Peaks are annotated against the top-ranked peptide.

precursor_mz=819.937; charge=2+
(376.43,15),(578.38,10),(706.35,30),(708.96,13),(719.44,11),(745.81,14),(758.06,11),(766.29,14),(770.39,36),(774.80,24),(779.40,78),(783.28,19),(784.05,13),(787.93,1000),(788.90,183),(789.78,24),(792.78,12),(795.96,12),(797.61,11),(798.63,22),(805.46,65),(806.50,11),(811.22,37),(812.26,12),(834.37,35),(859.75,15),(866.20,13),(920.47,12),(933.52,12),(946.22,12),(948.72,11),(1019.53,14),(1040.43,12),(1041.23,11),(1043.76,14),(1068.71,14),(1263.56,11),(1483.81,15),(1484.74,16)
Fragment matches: 578.38 (y3 +AMK[+229.1629]), 706.35 (y4 +Q), 805.46 (y5 +V), 834.37 (b5), 1263.56 (b9), 806.50 (y5 13C)
Matches:
  [+229.1629]-NM[+15.9949]EVDVQAMK[+229.1629] (99%)
Chemical formula: C63[13C]8H121N15[15N]2O22S2
Calculated mass: 1637.8523 Da
Intensity explained: 9%
Bond coverage: 4 of 9
Source protein: Sphingosine-1-phosphate lyase 1 (Sgpl1, Q8R0X7)
Location: 264-273
Species: Mus musculus
Order taken from the database: N1-D5, A8-M9

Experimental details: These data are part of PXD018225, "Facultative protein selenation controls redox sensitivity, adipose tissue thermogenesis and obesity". The sample was sourced from Mus musculus. The peptides come from proteins digested with trypsin. The mass spectrometer used was LTQ Orbitrap Velos, with CID as the fragmentation method. Expect fragment mass errors of up to 0.5 m/z.